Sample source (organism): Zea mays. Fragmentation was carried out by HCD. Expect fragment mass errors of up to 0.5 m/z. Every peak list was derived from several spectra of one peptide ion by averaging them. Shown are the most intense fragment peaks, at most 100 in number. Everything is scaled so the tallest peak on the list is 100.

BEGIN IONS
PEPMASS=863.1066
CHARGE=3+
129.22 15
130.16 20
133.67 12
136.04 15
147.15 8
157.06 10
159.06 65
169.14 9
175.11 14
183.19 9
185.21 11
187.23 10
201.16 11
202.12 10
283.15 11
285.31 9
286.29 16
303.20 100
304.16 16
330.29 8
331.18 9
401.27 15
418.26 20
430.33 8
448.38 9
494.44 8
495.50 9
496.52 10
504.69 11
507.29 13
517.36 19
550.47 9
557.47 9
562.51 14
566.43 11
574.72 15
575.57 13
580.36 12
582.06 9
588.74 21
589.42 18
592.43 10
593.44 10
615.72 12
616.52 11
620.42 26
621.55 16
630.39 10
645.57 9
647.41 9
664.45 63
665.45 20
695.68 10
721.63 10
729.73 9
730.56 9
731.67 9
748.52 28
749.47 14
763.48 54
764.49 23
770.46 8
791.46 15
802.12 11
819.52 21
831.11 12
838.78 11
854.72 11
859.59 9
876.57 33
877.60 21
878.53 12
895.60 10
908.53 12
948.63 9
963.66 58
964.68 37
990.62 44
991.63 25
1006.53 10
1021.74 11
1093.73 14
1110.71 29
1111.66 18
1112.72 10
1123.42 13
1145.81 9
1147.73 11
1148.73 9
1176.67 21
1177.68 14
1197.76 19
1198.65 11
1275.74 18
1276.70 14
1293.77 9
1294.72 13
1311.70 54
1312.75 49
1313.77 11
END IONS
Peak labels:
y2: 303.20
imm W: 159.06
y5: 664.45
y8: 963.66
y6: 763.48
y11: 1311.70
y11 iso1: 1312.75
y8 iso1: 964.68
y7 or b9: 876.57
y9: 1110.71
b7: 748.52
b6: 620.42
y6 iso1: 764.49
b8: 819.52
y5 iso1: 665.45
y3: 418.26
y4: 517.36
y10: 1197.76
b11(2+): 589.42
y9 iso1: 1111.66
y2-NH3: 286.29
b7 iso1: 749.47
y1: 175.11
b5: 507.29
y10 iso1: 1198.65
b10(2+): 496.52
a6: 592.43
b2-NH3: 183.19
b14-H2O(2+) or b7-H2O: 730.56
y5-NH3 or y11-H2O(2+): 647.41
y7-NH3 or b9-NH3: 859.59
Ranking:
1. AQGLHIQAGN(+0.98)WVNSFSLVFVDQR (toss-up)
2. AQGLHIQAGNWVN(+0.98)SFSLVFVDQR (long shot)
3. AQGLHIQ(+0.98)AGNWVNSFSLVFVDQR (long shot)
The site of the modification is ambiguous.